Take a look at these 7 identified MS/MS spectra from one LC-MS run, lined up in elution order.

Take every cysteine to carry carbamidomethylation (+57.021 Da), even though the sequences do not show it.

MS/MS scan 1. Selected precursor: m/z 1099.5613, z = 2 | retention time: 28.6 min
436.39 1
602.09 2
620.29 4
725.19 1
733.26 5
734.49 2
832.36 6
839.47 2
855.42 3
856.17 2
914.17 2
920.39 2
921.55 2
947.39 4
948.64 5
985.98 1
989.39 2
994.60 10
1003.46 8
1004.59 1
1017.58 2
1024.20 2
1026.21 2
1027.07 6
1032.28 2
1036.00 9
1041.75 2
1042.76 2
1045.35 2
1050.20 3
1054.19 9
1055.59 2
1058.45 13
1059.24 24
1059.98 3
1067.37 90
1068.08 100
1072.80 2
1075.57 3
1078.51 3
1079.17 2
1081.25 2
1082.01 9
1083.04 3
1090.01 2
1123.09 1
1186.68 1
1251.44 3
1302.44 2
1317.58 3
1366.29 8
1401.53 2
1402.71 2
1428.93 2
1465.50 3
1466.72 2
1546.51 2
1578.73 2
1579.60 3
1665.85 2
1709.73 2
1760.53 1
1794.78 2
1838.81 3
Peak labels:
y9-NH3	1058.45
b11	1366.29
y7	832.36
y6	733.26
y8	947.39
y5	620.29
y14(2+)	855.42
y9	1075.57
b10	1251.44
b12	1465.50
y11	1317.58
y15	1838.81
y14	1709.73
b14	1665.85
y13	1546.51
b15	1794.78
Candidate: M(+15.99)LVEYTQNQKDVLSEKEK - 90%
Calculated monoisotopic mass: 2197.0936 Da; Explained intensity: 16%; Residues the ladder does not order: M1-V3, T6-Q7, N8-Q9, K16-K18

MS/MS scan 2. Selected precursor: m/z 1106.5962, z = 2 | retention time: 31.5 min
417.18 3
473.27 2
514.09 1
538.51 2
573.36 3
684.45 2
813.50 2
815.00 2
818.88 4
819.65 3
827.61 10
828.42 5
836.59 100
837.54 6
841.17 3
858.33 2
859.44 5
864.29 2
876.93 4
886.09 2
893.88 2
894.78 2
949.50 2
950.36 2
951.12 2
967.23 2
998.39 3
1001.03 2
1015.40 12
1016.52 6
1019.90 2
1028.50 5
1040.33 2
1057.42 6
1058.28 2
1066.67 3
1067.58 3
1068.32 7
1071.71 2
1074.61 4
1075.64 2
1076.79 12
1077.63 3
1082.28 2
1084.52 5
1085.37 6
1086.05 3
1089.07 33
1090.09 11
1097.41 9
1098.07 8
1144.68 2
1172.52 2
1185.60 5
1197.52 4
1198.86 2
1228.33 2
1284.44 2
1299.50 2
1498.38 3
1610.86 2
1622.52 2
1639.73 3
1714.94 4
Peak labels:
y14(2+)	836.59
y8	1015.40
y14-H2O(2+)	827.61
precursor-H2O(2+)	1097.41
b10	1068.32
y8 M+1	1016.52
b11	1197.52
y4	573.36
b15	1639.73
y8-NH3	998.39
y3	417.18
y15(2+)	893.88
b9-NH3	950.36
b9-H2O	949.50
Candidate: VLVNDAQKVTEGQQERLER - 99%
Calculated monoisotopic mass: 2211.1608 Da; Explained intensity: 46%; Residues the ladder does not order: V1-N4, A6-T10, G12-E15, L17-R19

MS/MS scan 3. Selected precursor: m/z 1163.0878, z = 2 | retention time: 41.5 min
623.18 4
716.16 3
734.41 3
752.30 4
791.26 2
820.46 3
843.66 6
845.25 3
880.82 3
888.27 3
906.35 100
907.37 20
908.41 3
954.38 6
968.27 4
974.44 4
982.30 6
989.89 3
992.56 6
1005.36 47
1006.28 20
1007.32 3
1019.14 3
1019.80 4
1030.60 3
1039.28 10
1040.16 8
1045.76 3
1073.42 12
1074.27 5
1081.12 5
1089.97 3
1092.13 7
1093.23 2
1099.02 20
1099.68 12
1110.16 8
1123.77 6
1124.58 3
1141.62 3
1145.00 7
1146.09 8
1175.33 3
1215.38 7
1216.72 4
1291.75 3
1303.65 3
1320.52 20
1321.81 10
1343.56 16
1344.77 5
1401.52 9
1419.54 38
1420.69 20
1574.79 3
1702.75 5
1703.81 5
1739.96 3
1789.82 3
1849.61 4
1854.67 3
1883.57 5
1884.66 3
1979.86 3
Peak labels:
b8	906.35
b9	1005.36
y12	1419.54
b8 M+1	907.37
y12 M+1	1420.69
b9 M+1	1006.28
y11	1320.52
b12	1343.56
b18(2+)	1039.28
y12-H2O	1401.52
y9	1110.16
b11	1215.38
y8	982.30
b15 M+1	1703.81
b15	1702.75
y6	752.30
y5	623.18
b16	1849.61
y11-NH3	1303.65
b8-H2O	888.27
b7	791.26
Candidate: AAFERESDVPLKTEEFEVTK - 99%
Calculated monoisotopic mass: 2324.1536 Da; Explained intensity: 62%; Residues the ladder does not order: A1-S7, P10-L11, T13-E14, E17-V18, T19-K20

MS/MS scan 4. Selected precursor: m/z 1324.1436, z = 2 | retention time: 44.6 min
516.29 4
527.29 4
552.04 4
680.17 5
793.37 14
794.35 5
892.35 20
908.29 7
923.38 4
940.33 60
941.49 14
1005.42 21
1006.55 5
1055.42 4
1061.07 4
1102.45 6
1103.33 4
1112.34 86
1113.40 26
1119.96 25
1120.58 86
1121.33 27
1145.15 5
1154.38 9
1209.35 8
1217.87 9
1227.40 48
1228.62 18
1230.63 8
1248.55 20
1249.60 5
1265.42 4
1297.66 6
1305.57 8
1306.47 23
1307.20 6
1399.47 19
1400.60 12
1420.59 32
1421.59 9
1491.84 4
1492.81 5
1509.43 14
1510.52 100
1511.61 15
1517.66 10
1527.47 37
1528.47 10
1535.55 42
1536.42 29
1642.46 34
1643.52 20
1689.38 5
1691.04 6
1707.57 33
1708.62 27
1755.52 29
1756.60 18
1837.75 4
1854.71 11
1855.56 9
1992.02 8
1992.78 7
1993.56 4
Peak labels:
y13-NH3	1510.52
y9	1112.34
b10	1120.58
y7	940.33
y10	1227.40
b14	1535.55
y13	1527.47
y14	1642.46
b16	1707.57
b13	1420.59
b14 M+1	1536.42
y15	1755.52
b16 M+1	1708.62
y9 M+1	1113.40
b9	1005.42
b11	1248.55
y14 M+1	1643.52
b8	892.35
y12	1399.47
y15 M+1	1756.60
y13-NH3 M+1	1511.61
b7	793.37
y7 M+1	941.49
y13-H2O	1509.43
y12 M+1	1400.60
y16	1854.71
y13 M+1	1528.47
b14-H2O	1517.66
b13 M+1	1421.59
y21(2+)	1217.87
y16 M+1	1855.56
y20(2+)	1154.38
b11-H2O	1230.63
b12	1305.57
b10-H2O	1102.45
b7 M+1	794.35
b11 M+1	1249.60
b9 M+1	1006.55
y4	516.29
y18(2+)	1061.07
y7-NH3	923.38
b5	527.29
y16-NH3	1837.75
y8	1055.42
Candidate: IVKADEHVIDQGDDGDNFYVIER - 99%
Calculated monoisotopic mass: 2646.2562 Da; Explained intensity: 84%; Residues the ladder does not order: I1-V2, A4-D5, E6-H7, N17-Y19, V20-R23

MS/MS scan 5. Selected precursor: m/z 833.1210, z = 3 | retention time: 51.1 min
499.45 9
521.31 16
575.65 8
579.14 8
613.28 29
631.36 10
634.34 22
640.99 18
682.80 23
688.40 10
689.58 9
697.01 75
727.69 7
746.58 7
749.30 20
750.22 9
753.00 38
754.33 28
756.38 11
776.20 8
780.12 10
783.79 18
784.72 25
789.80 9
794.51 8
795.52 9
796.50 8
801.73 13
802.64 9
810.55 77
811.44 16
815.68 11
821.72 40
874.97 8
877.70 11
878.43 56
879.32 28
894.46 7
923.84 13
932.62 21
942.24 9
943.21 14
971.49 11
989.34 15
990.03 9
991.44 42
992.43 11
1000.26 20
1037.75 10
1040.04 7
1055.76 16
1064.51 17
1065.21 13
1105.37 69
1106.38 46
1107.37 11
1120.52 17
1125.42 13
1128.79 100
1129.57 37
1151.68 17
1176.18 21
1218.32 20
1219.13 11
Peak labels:
y19(2+)	1128.79
b14(2+)	810.55
b12(2+)	697.01
y9	1105.37
y7	878.43
y9 M+1	1106.38
y8	991.44
y19(3+)	753.00
b5	613.28
y7 M+1	879.32
b13(2+)	754.33
y5	634.34
b20(2+)	1176.18
b16(2+)	932.62
y6	749.30
y17(2+)	1000.26
y18(2+)	1064.51
y4	521.31
y16(2+)	943.21
y8 M+1	992.43
y6 M+1	750.22
b15(2+)	874.97
b10(2+)	575.65
y15(2+)	894.46
Candidate: IQKENPKVVNEINIEDLCLTK - 99%
Calculated monoisotopic mass: 2496.3258 Da; Explained intensity: 59%; Residues the ladder does not order: I1-Q2, K7-N10, E11-I12, C18-T20

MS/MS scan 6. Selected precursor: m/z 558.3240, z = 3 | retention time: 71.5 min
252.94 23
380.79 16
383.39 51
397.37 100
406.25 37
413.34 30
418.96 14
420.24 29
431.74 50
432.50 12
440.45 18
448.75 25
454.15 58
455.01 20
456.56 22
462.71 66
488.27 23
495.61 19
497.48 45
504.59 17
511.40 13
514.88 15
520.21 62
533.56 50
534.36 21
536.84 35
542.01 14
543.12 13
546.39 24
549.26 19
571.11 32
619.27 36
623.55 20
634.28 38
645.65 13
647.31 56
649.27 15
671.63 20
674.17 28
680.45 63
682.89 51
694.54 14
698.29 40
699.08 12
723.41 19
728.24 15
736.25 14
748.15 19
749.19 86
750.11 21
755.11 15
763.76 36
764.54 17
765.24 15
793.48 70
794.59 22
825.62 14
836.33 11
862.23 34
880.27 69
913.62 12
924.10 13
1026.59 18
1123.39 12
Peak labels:
b7(2+)	397.37
y6	749.19
b7	793.48
y7	880.27
b8(2+)	462.71
b6	680.45
b9(2+)	520.21
y4	533.56
y8(2+)	497.48
y5	634.28
b13(2+)	763.76
b10(2+)	571.11
y3	420.24
b7 M+1	794.59
y6 M+1	750.11
b5-H2O	549.26
b13-H2O(2+)	755.11
b9-H2O(2+)	511.40
Candidate: VTRLPLLMDTLCLK - 99%
Calculated monoisotopic mass: 1671.9416 Da; Explained intensity: 44%; Residues the ladder does not order: V1-L6, C12-L13

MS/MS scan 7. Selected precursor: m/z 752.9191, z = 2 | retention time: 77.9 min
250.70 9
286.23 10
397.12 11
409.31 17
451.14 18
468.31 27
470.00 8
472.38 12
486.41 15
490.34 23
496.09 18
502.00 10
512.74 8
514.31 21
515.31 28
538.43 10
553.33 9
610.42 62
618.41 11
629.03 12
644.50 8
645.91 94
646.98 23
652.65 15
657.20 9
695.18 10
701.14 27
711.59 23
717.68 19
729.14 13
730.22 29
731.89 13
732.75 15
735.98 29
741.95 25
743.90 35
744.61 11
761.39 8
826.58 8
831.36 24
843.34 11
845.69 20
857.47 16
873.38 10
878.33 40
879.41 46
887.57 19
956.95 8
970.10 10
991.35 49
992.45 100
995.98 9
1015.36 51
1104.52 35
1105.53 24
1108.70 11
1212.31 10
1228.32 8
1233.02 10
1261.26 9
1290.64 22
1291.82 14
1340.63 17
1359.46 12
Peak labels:
y11(2+)	645.91
y10(2+)	610.42
b9	1015.36
y8	991.35
y7	878.33
precursor-H2O(2+)	743.90
y9	1104.52
y9 M+1	1105.53
y4	490.34
y11	1290.64
b5	514.31
b8	887.57
b5-H2O or y8(2+)	496.09
b12-H2O	1340.63
y11 M+1	1291.82
y5	618.41
b3	286.23
Candidate: TLADIIMEKLTEK - 98%
Calculated monoisotopic mass: 1503.8218 Da; Explained intensity: 41%; Residues the ladder does not order: T1-L2, M7-E8, L10-K13

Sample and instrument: The specimen is from Homo sapiens. SILAC-labelled cell lysates (SW480 light, SW620 heavy) mixed, digested, separated by strong cation exchange fractionation followed by reversed-phase nanoLC-MS/MS with CID on an LTQ Orbitrap Velos. Conditions of this sample: material: cultured cells; health: colorectal cancer; mixed cell lines: SW480 (non-metastatic) and SW620 (metastatic). Digest: trypsin. Spectra from LTQ Orbitrap Velos. Fragment m/z values are accurate only to about 0.5.